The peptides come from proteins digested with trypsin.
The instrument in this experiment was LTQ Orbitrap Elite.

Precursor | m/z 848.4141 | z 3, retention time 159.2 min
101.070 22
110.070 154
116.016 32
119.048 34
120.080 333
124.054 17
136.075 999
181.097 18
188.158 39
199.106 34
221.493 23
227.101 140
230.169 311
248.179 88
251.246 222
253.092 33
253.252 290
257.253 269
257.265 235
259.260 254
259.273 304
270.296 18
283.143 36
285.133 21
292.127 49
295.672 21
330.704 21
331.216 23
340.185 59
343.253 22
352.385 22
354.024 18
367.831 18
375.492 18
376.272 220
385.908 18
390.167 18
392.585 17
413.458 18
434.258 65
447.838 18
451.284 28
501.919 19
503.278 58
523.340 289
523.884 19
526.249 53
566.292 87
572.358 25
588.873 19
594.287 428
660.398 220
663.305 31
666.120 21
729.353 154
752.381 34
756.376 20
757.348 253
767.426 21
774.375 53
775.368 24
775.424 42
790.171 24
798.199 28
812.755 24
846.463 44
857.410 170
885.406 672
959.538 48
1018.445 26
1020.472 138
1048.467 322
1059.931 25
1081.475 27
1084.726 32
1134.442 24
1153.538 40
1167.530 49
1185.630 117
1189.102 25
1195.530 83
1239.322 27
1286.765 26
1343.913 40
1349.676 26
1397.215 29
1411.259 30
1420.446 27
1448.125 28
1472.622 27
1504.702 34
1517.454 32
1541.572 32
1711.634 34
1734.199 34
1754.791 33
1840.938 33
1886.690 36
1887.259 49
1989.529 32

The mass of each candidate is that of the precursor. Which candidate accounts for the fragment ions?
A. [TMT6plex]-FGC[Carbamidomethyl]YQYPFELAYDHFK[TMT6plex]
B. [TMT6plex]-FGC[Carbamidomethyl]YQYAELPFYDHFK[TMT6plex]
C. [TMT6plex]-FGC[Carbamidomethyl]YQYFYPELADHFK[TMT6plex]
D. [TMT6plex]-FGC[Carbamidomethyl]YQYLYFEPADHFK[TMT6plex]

C
Matched b and y ions stand at 10 for A, 10 for B, 14 for C and 11 for D.

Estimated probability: 99%
What each peak is:
* 376.272 = y_1
* 523.340 = y_2
* 660.398 = y_3
* 330.704 = y_3^2
* 775.424 = y_4
* 846.463 = y_5
* 959.538 = y_6
* 1185.630 = y_8
* 434.258 = b_2
* 594.287 = b_3
* 757.348 = b_4
* 885.406 = b_5
* 1048.467 = b_6
* 1195.530 = b_7
* 566.292 = a_3
* 729.353 = a_4
* 857.410 = a_5
* 1020.472 = a_6
* 199.106 = internal PE-CO
* 227.101 = internal PE
* 253.092 = internal DH
* 285.133 = internal HF
* 292.127 = internal YQ
* 340.185 = internal PEL
* 526.249 = internal PELAD
* 663.305 = internal PELADH
* 101.070 = Q immonium
* 110.070 = H immonium
* 120.080 = F immonium
* 136.075 = Y immonium
* 230.169 = tag ion